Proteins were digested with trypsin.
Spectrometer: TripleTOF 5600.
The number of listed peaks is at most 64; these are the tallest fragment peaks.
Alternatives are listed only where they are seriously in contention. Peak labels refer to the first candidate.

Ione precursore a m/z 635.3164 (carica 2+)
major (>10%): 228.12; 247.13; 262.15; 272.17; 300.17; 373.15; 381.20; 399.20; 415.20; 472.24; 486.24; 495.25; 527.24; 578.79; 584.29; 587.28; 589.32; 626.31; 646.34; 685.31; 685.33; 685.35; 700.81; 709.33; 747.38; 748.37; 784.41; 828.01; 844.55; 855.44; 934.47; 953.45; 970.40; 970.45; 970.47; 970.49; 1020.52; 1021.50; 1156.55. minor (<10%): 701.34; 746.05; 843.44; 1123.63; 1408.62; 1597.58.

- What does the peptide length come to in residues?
  Number of residues: 11.

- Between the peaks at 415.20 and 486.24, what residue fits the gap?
  Taking the difference yields 71.04, in agreement with alanine (A), residue mass 71.04.

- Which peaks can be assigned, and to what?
  a(2) (272.17) | b(2) (300.17) | y(3) (399.20) | b(3) (415.20) | b(4) (486.24) | y(10)++ (578.79) | y(5) (584.29) | parent-H2O++ (626.31) | y(6) (685.33) | y(7) (784.41) | y(8) (855.44) | y(9)-NH3 (953.45) | y(9) (970.47) | y(10) (1156.55)

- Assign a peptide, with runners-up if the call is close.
  LWDAVTGQHDK
P(correct): 99%
Also possible: none in contention

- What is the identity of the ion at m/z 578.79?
  The identity of the m/z 578.79 peak is y(10)++: the last 10 residues (WDAVTGQHDK), charge 2+.